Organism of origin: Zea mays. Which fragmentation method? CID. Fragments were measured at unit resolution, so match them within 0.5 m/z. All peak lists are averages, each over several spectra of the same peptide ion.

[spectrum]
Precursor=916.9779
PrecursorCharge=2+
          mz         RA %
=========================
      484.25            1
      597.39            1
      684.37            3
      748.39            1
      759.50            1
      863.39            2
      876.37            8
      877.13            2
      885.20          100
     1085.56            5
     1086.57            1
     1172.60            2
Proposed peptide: [TMT6plex]-M[Oxidation]GNLSPQTGTQGQIR, low
Peak assignments: 684.37 is y6-H2O; 748.39 is b5; 1085.56 is y10; 1086.57 is y10 13C; 1172.60 is y11